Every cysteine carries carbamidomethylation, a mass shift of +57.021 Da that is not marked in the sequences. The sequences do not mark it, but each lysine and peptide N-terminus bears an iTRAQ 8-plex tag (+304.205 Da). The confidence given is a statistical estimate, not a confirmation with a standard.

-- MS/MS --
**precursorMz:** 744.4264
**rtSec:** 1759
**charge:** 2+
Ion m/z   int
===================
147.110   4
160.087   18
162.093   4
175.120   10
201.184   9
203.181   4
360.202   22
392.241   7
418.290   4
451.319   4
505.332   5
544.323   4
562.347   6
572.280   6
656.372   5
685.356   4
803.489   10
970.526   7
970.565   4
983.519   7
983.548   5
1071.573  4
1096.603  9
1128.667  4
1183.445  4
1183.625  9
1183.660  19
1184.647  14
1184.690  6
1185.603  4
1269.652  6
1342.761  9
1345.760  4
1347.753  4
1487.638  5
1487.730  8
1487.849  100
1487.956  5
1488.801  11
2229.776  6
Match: SLGLQLPDGQR
How sure: almost certain, 99%
Alternatives: none in contention
Modifications: only the fixed ones
Elemental formula: C57[13C]7H110N19[15N]O20
Bonds covered: 7 of 10
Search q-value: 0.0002
Source protein: Phosphoribosylformylglycinamidine synthase (Pfas, Q5SUR0)
Residues: 407-417
Taxon: Mus musculus
Annotated peaks: 175.120: y1; 360.202: y3; 392.241: b1; 505.332: b2; 562.347: b3; 572.280: y5; 685.356: y6; 803.489: b5; 983.519: y9; 1096.603: y10; 1128.667: b8; 1487.849: precursor

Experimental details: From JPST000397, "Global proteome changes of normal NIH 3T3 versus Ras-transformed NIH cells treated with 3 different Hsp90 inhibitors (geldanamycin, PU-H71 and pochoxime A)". organism=Mus musculus. The sample: material: cultured fibroblast cells; time: 24 h treatment; medium: DMEM with 10% fetal bovine serum; mixed in run: normal NIH-3T3 and Ras-transformed NIH-3T3 cells treated with vehicle (DMSO), geldanamycin, PU-H71 or pochoxime A. The protein sample was treated with trypsin for digestion. Acquired on TripleTOF 5600.